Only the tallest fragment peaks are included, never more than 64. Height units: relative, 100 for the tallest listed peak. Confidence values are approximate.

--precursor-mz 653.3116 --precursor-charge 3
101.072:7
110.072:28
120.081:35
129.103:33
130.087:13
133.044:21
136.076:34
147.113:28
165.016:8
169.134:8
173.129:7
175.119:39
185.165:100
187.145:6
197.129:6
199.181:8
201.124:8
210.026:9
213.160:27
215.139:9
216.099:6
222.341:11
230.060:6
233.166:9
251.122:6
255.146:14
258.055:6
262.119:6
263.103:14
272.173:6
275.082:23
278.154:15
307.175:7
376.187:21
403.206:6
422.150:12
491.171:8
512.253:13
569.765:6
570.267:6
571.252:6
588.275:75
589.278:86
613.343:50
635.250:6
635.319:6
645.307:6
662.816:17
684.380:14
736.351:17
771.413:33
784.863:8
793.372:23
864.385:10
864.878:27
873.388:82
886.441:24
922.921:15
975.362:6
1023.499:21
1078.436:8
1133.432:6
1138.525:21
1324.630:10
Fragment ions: y1 +R 175.119, y3 +NN 403.206, y5 +PL 613.343, y5^2+ 307.175, y6 +A 684.380, y7 +S 771.413, y8 +D 886.441, y9 +H 1023.499, y9^2+ 512.253, y10 +D 1138.525, y10^2+ 569.765, y12 +SV 1324.630, y12^2+ 662.816, y13^2+ +F 736.351, y14^2+ +N 793.372, y15^2+ +C(cam) 873.388, y16^2+ +V 922.921, b2 +IV 213.160, y14-NH3^2+ 784.863, y15-H2O^2+ 864.385, y15-NH3^2+ 864.878, a2 185.165, internal NF 262.119, internal C(cam)N 275.082, internal C(cam)NF 422.150, immonium H 110.072, immonium F 120.081, immonium C(cam) 133.044, y10^2+ isotope 570.267
Possible identities:
1. IVC(cam)NFSVDHDSAPLNNR - 0.99
Modified residues: carbamidomethylation on C3
Chemical formula: C82H128N26O28S
Backbone bonds with an ion: 13 of 16
Observed mass: 1956.913 Da
Order not fixed by the main ion series: S6-V7, P13-L14

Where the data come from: The origin of the sample is Homo sapiens. Sample details: material: bladder tissue; method: LC-MS/MS, Q Exactive HF. Precursors were fragmented using HCD.